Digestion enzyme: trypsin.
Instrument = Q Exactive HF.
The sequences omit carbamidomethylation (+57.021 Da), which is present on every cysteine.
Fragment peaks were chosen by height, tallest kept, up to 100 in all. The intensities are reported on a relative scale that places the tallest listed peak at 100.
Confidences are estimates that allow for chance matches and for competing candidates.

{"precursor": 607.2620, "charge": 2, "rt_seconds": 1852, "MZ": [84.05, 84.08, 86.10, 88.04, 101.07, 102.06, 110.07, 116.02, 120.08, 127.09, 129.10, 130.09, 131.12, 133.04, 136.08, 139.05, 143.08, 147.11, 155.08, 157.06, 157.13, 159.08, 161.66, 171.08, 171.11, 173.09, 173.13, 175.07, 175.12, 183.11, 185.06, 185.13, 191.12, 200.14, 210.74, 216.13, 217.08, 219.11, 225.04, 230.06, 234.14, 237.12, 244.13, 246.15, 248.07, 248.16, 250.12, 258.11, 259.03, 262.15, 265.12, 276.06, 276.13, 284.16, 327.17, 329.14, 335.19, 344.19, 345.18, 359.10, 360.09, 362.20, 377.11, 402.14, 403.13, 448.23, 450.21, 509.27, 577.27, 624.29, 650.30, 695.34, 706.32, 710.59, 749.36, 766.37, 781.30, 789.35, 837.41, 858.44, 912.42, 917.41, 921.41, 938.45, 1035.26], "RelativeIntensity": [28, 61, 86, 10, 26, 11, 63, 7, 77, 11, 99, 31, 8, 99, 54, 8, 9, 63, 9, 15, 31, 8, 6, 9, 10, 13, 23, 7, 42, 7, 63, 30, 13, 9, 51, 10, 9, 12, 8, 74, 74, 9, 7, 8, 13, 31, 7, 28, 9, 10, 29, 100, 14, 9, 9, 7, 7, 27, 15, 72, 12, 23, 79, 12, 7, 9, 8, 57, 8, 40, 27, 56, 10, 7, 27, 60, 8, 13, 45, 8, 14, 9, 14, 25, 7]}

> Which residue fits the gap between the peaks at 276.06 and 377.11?
Observed 101.05, residue mass 101.05, matched to threonine (T).

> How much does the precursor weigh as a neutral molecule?
1212.509 Da, from (m/z − 1.00728) × 2.

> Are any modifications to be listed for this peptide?
Negative.

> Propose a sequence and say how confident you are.
CDTAAADFQSK (prob. 99%)

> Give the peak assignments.
84.05 imm(Q-NH3), 84.08 imm(K-NH3), 88.04 imm(D), 101.07 imm(Q), 120.08 imm(F), 129.10 y1-H2O, 130.09 y1-NH3, 133.04 a1, 143.08 int AA, 147.11 y1, 155.08 int TA-H2O, 173.09 int TA, 216.13 y2-H2O, 217.08 int DT, 234.14 y2, 244.13 int TAA, 248.07 a2, 258.11 int AAD, 276.06 b2, 276.13 int FQ, 329.14 int AAAD, 344.19 y3-H2O, 345.18 y3-NH3, 359.10 b3-H2O, 362.20 y3, 377.11 b3, 509.27 y4, 624.29 y5, 695.34 y6, 749.36 y7-NH3, 766.37 y7, 837.41 y8, 938.45 y9